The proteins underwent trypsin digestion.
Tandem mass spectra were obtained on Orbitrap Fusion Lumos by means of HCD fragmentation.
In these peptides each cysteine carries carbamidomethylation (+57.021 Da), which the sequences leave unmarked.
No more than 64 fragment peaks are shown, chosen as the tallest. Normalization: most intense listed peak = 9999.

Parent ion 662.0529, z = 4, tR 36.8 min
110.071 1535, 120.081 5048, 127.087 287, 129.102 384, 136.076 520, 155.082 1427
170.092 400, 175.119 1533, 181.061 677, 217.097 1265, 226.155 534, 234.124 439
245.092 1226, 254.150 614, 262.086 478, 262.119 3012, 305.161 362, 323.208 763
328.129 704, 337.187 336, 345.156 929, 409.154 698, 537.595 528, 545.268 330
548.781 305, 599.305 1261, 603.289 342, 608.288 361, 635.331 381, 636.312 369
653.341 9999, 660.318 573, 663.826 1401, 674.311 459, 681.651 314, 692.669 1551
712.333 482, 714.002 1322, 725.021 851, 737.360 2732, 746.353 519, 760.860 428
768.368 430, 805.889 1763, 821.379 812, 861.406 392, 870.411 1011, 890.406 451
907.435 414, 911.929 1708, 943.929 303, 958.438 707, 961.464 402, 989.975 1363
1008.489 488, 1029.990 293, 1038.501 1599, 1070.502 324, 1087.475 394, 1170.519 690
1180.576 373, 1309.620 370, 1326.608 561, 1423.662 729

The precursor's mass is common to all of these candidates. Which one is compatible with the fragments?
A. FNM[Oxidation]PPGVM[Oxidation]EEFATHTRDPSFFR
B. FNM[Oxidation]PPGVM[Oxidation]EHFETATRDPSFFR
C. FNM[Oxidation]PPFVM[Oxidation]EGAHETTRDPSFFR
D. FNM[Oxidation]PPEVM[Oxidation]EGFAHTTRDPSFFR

FNM[Oxidation]PPGVM[Oxidation]EHFETATRDPSFFR (B).

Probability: 99%
Matched peaks:
y1	175.12
y5	653.34
y6	768.37
y9^2	548.78
y10^2	599.31
y11^2	663.83
y12^2	737.36
y13^2	805.89
y13^3	537.60
y14^2	870.41
y15^2	943.93
y17^3	681.65
y18^2	1070.50
y18^3	714.00
y19^3	746.35
b2	262.12
b3	409.15
y2-NH3	305.16
y5-H2O	635.33
y5-NH3	636.31
y7-NH3	907.44
y8-NH3	1008.49
y10-NH3	1180.58
y11-NH3	1309.62
y14-H2O^2	861.41
y15-CH4SO^2	911.93
y18-CH4SO^2	1038.50
b2-NH3	245.09
b3-CH4SO	345.16
a2	234.12
internal-PG-CO	127.09
internal-PG	155.08
internal-PGV	254.15
internal-NM[Oxidation]	262.09
immonium H	110.07
immonium F	120.08